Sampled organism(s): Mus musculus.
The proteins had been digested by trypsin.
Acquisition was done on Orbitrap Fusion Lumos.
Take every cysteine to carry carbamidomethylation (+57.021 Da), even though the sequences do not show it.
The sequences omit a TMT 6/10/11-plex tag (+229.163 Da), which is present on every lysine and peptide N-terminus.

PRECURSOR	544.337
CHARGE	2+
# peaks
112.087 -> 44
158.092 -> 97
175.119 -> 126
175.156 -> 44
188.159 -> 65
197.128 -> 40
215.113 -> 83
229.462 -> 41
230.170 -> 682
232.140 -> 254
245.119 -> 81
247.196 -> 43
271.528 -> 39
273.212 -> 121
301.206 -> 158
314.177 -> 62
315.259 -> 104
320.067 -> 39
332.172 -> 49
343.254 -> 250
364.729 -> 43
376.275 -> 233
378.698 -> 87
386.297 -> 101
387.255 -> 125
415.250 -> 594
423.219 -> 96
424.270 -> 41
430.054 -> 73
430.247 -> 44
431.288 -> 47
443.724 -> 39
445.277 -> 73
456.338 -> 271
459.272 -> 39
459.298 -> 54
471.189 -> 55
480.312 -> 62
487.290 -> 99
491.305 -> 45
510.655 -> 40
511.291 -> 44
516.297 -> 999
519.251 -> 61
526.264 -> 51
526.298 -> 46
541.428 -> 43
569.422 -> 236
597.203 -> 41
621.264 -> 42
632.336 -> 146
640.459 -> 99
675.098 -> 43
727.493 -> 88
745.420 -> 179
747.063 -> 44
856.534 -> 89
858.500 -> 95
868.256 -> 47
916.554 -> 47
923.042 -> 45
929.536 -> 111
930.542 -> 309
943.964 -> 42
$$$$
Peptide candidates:
1) LLLASEGR (0.99)
Mods: only the fixed ones
Theoretical neutral mass: 1086.6600 Da
Intensity explained: 37%
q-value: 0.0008
Precursor neutral mass: 1086.659 Da
Residues the ladder does not order: none
What each peak is:
112.087: imm R-NH3
158.092: y1-NH3
175.119: y1
215.113: y2-NH3
230.170: intact tag
232.140: y2
315.259: a1
343.254: b1
456.338: b2
519.251: y5
541.428: a3
569.422: b3
632.336: y6
640.459: b4
727.493: b5
745.420: y7
856.534: b6